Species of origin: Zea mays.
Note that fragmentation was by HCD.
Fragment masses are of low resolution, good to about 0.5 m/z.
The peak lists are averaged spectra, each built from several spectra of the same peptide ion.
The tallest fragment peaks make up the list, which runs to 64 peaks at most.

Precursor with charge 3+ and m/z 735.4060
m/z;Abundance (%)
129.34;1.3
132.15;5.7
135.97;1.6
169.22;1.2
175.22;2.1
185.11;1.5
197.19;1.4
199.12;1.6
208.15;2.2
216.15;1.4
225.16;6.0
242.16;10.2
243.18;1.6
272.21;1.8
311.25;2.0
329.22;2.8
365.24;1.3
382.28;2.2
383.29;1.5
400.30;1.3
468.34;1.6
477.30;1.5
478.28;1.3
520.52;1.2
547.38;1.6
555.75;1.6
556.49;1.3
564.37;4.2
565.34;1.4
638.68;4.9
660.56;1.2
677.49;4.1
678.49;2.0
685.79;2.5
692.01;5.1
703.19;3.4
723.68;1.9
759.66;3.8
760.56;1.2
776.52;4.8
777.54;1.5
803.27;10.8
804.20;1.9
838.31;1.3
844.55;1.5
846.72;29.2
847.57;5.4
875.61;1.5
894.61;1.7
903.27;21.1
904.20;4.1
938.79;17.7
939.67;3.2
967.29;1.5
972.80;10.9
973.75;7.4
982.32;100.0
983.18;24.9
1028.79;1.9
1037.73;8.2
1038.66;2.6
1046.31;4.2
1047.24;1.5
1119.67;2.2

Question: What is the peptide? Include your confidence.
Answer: LQSALSSLERFPVVLSQSSR, 99%

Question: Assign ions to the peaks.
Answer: 982.32 y18^2+, 846.72 y15^2+, 903.27 y16^2+, 938.79 y17^2+, 803.27 y14^2+, 242.16 b2, 225.16 b2-NH3, 638.68 y11^2+, 776.52 y7, 1046.31 y19^2+, 564.37 y5, 677.49 y6, 759.66 y13^2+, 703.19 y12^2+, 329.22 b3, 1119.67 y10, 382.28 b4-H2O, 175.22 y1, 311.25 b3-H2O, 678.49 y6 isotope, 777.54 y7 isotope, 565.34 y5 isotope